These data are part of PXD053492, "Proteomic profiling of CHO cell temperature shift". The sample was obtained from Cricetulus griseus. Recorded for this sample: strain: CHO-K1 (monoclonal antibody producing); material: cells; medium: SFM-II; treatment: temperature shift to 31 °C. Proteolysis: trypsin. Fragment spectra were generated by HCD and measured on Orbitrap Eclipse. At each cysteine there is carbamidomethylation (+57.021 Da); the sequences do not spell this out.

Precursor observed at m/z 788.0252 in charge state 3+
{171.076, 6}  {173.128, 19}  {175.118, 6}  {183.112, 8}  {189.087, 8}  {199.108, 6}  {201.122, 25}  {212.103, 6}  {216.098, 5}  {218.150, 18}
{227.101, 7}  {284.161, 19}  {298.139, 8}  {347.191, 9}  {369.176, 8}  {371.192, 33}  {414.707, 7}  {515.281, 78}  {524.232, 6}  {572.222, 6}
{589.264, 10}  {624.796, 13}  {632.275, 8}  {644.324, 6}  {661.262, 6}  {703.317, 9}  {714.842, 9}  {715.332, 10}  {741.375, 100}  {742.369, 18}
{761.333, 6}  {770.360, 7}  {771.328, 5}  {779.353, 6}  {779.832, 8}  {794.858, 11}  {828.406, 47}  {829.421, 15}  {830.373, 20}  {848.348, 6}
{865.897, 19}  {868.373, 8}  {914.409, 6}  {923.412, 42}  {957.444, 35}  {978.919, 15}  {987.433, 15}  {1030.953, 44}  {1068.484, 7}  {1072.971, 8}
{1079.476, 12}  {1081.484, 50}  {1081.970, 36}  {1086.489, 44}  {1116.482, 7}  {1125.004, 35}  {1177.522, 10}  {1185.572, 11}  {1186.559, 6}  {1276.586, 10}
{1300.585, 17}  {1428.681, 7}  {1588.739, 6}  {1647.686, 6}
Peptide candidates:
#1 LSTSQDAACKDVEESPEPAEAK (confidence 0.99)
Chemical formula: C96H156N26O41S
Monoisotopic mass: 2361.0642 Da
Precursor error: -4.4 ppm
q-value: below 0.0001
Order not shown by the fragments: P18-A19, A21-K22
Peak assignments: internal-ST-H2O 171.076, a2 173.128, b2-H2O 183.112, internal-ST 189.087, internal-PE-CO 199.108, b2 201.122, internal-SQ 216.098, y2 218.150, internal-PE 227.101, b3-H2O 284.161, internal-EPA 298.139, y3 347.191, internal-PAEA 369.176, y7 2+ 371.192, y8 2+ 414.707, y5 515.281, internal-PEPAE 524.232, b11 2+ 589.264, y6 644.324, b7 703.317, y13 2+ 714.842, y7 741.375, y14 2+ 794.858, y8 828.406, y15 2+ 830.373, y16 2+ 865.897, y17-H2O 2+ 914.409, y17 2+ 923.412, y9 957.444, y18-NH3 2+ 978.919, y18 2+ 987.433, y19 2+ 1030.953, y10-H2O 1068.484, b20 2+ 1072.971, y20 2+ 1081.484, y10 1086.489, y21-NH3 2+ 1116.482, y21 2+ 1125.004, b11 1177.522, y11 1185.572, b12 1276.586, y12 1300.585, y13 1428.681, y14 1588.739